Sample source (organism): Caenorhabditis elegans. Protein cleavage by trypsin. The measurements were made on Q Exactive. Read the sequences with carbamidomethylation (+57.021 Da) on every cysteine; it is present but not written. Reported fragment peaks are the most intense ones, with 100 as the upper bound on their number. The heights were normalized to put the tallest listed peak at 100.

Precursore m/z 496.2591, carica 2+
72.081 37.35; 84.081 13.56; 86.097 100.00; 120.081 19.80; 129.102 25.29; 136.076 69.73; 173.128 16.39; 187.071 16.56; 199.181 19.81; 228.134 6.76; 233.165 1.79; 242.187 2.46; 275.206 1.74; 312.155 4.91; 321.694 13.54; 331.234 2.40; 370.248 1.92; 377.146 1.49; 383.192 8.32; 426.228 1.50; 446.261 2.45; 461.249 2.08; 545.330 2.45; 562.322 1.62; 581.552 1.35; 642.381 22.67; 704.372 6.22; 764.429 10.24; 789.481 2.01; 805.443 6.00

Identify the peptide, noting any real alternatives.
GEYPVDALK
Estimated confidence: high

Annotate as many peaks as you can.
y3 at 331.234, y4 at 446.261, y5 at 545.330, y6 at 642.381, y6^2 at 321.694, y7 at 805.443, b2 at 187.071, y1-H2O at 129.102, y2-H2O at 242.187, internal PVD at 312.155, internal PVDA at 383.192, immonium V at 72.081, immonium K-NH3 at 84.081, immonium L/I at 86.097, immonium Y at 136.076

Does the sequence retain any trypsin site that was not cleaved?
Missed cleavages: none.

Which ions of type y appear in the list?
y3, y4, y5, y6 and y7.

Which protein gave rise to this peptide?
Pyruvate kinase (pyk-1, B7WNA0), residues 750 to 758.